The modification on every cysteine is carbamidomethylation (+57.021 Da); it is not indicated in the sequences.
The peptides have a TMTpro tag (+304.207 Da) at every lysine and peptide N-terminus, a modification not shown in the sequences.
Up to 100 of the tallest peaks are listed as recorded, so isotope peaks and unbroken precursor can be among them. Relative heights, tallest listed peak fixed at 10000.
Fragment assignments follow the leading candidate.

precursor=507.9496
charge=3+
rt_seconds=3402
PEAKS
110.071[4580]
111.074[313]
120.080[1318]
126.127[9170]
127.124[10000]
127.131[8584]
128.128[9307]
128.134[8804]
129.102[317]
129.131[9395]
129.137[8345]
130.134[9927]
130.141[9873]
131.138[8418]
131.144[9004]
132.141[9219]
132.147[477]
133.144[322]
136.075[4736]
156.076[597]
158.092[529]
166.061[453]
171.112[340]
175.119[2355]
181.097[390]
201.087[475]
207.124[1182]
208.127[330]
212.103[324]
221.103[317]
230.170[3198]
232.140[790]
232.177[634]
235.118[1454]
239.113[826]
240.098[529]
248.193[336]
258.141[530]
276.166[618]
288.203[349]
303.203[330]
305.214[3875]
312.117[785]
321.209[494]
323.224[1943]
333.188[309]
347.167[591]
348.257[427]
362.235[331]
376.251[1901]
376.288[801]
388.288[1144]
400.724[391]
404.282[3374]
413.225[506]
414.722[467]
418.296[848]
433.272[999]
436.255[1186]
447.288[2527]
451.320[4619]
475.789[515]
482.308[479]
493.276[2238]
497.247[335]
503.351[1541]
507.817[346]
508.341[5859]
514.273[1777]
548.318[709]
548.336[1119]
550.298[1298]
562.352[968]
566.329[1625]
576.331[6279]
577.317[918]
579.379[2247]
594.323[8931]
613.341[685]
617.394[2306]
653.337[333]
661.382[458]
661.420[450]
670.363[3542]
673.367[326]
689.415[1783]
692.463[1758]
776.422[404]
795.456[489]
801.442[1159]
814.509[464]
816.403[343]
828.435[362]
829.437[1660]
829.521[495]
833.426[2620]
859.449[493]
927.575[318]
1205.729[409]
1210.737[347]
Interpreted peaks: 175.119 [y1+], 276.166 [y2+], 413.225 [y3+], 514.273 [y4+], 613.341 [y5+], 670.363 [y6+], 833.426 [y7+], 376.251 [b1+], 447.288 [b2+], 576.331 [b3+], 689.415 [b4+], 158.092 [y1-NH3+], 497.247 [y4-NH3+], 653.337 [y6-NH3+], 816.403 [y7-NH3+], 348.257 [a1+], 548.336 [a3+], 661.420 [a4+], 110.071 [imm H], 136.075 [imm Y], 305.214 [cleaved tag], 126.127 [tag reporter], 127.124 [tag reporter], 127.131 [tag reporter], 128.128 [tag reporter], 128.134 [tag reporter], 129.131 [tag reporter], 129.137 [tag reporter], 130.134 [tag reporter], 130.141 [tag reporter], 131.138 [tag reporter], 131.144 [tag reporter], 132.141 [tag reporter], 132.147 [tag reporter], 133.144 [tag reporter], 111.074 [imm H M+1]
Matches:
1. AAEIYGVTHTR 99%
Modified residues: only the fixed ones
Formula: C61[13C]7H109N17[15N]2O20
Theoretical neutral mass: 1520.8272 Da
Error: -0.1 ppm
Matched intensity: 68%
Bonds covered: 10 of 10
Species: Mus musculus
Order not fixed by the main ion series: none
Probably mixed in: MGTPHLQK (3+, m/z 507.30): 451.320 [y1+], 493.276 [b2+], 579.379 [y2+], 594.323 [b3+], 692.463 [y3+], 828.435 [b5+], 829.521 [y4+]

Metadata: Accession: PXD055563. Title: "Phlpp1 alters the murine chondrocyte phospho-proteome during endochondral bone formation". The origin of the sample is Mus musculus. Experimental condition: material: chondrocytes; extract: total protein (unenriched); fraction: 02. Peptides were produced with trypsin as the protease. The peptides were measured on Orbitrap Fusion Lumos.